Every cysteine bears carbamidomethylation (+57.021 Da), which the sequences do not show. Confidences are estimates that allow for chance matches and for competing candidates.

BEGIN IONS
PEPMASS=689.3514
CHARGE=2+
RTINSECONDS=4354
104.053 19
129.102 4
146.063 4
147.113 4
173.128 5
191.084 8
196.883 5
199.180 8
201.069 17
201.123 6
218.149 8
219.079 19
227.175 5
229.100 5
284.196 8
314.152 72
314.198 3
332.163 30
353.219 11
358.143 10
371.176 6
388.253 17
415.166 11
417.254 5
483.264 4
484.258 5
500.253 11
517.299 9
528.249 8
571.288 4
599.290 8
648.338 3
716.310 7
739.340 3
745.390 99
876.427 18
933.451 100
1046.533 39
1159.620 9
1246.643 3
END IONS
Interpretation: MSLLGMPMEGIAK
How sure: very high, 99%
Mods: none
Formula: C59H104N14O17S3
Calculated mass: 1376.6866 Da
Share of listed intensity explained: 88%
Bonds covered: 11 of 12
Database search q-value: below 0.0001
Measured neutral mass: 1376.688 Da
Order not fixed by the main ion series: G10-I11
Annotation: 104.053 -> immonium M, 129.102 -> y1-18, 147.113 -> y1, 191.084 -> a2, 199.180 -> internal-LL-28, 201.069 -> b2-18, 201.123 -> y2-17, 218.149 -> y2, 219.079 -> b2, 227.175 -> internal-LL, 229.100 -> internal-MP, 284.196 -> internal-LLG, 314.152 -> b3-18, 332.163 -> b3, 358.143 -> internal-PME, 388.253 -> y4, 415.166 -> internal-PMEG, 484.258 -> b5-18, 517.299 -> y5, 528.249 -> internal-PMEGI, 648.338 -> y6, 745.390 -> y7, 876.427 -> y8, 933.451 -> y9, 1046.533 -> y10, 1159.620 -> y11, 1246.643 -> y12

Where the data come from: The origin of the sample is Sordaria macrospora. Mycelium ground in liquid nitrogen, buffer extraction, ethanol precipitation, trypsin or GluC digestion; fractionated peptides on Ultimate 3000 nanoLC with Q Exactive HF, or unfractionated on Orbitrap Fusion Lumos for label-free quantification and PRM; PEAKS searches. Sample details: strain: R19027 (wild type); genotype: wild type; genome: PRJNA391581; material: mycelium; time: 7 days; medium: BMM liquid medium; method: trypsin digestion, pH 8. The sample was digested using trypsin.